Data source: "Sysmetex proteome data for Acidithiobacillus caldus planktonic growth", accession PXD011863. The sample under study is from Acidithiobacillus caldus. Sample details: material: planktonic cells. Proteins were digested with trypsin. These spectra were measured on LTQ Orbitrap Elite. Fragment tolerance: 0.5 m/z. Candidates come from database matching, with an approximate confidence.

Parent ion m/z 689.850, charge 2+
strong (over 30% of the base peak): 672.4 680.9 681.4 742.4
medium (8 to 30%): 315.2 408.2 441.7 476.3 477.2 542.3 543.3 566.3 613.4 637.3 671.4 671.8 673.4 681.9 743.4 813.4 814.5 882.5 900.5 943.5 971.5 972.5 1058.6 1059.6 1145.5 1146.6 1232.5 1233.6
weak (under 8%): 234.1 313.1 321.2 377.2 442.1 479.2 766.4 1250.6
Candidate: RVGASAAEASASSSK, very high, 99%
Modified residues: none | Share of listed intensity explained: 57% | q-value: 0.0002 | Protein: Metalloprotease PmbA (pmbA, A0A1E7YQQ0) | Position in protein: 27-41 | Order not shown by the fragments: R1-G3, A4-A6
Interpreted peaks: 680.9 is p-H2O^2+, 742.4 is b8, 971.5 is b11, 1058.6 is b12, 637.3 is y7, 1145.5 is b13, 813.4 is b9, 408.2 is y4, 1059.6 is b12 13C, 972.5 is b11 13C, 1146.6 is b13 13C, 1232.5 is b14, 613.4 is b7, 882.5 is b10-H2O, 900.5 is b10, 943.5 is a11, 814.5 is b9 13C, 743.4 is b8 13C, 1233.6 is b14 13C, 566.3 is y6, 542.3 is b6, 321.2 is y3, 313.1 is b3, 479.2 is y5, 234.1 is y2, 766.4 is y8